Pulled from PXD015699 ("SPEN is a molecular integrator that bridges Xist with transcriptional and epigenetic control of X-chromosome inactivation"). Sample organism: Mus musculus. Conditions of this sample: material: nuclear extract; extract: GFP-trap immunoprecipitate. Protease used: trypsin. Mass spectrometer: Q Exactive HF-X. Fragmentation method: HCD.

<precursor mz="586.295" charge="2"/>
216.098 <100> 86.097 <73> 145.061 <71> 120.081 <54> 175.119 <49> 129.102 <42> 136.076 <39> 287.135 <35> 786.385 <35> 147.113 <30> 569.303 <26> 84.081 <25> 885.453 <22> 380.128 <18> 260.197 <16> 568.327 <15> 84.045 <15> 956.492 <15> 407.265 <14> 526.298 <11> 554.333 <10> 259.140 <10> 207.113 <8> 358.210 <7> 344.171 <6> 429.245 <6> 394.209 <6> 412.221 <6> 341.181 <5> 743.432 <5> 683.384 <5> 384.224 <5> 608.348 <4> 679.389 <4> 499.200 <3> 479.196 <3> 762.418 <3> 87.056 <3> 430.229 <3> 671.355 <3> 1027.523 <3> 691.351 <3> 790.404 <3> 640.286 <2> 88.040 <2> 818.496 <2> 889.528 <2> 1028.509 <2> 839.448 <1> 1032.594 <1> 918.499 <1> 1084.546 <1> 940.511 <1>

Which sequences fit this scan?
SGAAVCEFFLK [confident]

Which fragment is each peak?
imm E-H2O = 84.045 | imm K-NH3 = 84.081 | imm L/I = 86.097 | imm F = 120.081 | y1-H2O = 129.102 | b2 = 145.061 | y1 = 147.113 | b3 = 216.098 | a4 = 259.140 | y2 = 260.197 | b4 = 287.135 | internal-CEF = 380.128 | y3 = 407.265 | internal-VCEF = 479.196 | y4 = 554.333 | y5 = 683.384 | y6 = 786.385 | y7 = 885.453 | y8 = 956.492 | y9 = 1027.523 | y10 = 1084.546

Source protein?
Cleavage and polyadenylation specificity factor subunit 4 (Cpsf4, Q8BQZ5), residues 36 to 46.

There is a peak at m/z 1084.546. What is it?
The m/z 1084.546 peak is y10, meaning the last 10 residues (GAAVCEFFLK), charge 1+.